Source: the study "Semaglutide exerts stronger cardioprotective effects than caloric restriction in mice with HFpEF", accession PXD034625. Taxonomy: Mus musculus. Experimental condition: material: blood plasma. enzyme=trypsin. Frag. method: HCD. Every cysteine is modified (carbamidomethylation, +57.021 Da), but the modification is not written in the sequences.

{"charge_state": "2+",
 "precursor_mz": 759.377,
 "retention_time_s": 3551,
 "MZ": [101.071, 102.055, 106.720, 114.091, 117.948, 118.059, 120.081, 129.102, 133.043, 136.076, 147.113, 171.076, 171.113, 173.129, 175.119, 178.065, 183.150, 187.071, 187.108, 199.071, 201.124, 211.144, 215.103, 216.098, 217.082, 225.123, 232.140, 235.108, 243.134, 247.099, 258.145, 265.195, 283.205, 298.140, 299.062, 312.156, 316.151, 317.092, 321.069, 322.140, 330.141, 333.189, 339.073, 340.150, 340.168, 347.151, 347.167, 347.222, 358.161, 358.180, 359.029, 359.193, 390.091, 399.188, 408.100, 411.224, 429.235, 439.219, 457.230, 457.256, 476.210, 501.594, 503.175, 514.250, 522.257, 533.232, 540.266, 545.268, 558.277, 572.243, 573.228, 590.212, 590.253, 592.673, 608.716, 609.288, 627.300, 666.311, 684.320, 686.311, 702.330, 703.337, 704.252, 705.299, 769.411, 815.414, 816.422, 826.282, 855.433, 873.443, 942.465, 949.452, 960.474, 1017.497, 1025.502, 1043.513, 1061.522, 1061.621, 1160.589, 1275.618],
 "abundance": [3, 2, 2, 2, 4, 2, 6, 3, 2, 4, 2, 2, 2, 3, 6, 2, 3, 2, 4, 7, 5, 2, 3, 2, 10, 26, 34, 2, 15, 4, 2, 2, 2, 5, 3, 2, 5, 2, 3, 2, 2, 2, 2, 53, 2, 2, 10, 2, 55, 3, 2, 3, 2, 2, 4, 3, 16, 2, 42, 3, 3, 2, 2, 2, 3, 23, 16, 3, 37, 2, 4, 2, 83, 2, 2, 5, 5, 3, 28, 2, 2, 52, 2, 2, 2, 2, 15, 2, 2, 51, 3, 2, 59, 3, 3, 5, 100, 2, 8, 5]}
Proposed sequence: (fo)-ITDVTSGLLGGEDGR (highly likely, 85%)
Source protein: Phosphatidylinositol-glycan-specific phospholipase D (Gpld1, O70362)
Location: 740-754
Residues whose order the peaks leave open: I1-T2
What each peak is:
102.06  immonium E
114.09  a1
171.11  internal-GL
173.13  internal-VT-CO
175.12  y1
187.07  internal-GE
187.11  internal-DV-CO
199.07  internal-TD-H2O
201.12  internal-VT
215.10  internal-DV
217.08  internal-TD
225.12  b2-H2O
232.14  y2
243.13  b2
258.15  internal-SGL
298.14  internal-TDV-H2O
316.15  internal-TDV
330.14  y3-NH3
340.15  b3-H2O
347.17  y3
358.16  b3
359.19  internal-TSGL
429.24  a4
439.22  b4-H2O
457.23  b4
476.21  y4
522.26  y11-H2O²⁺
533.23  y5
540.27  b5-H2O
558.28  b5
572.24  y6-H2O
573.23  y6-NH3
590.25  y6
627.30  b6-H2O
684.32  b7-H2O
686.31  y7-NH3
702.33  b7
703.34  y7
815.41  b8
816.42  y8
855.43  y9-H2O
873.44  y9
942.47  y10-H2O
960.47  y10
1043.51  y11-H2O
1061.52  y11
1160.59  y12
1275.62  y13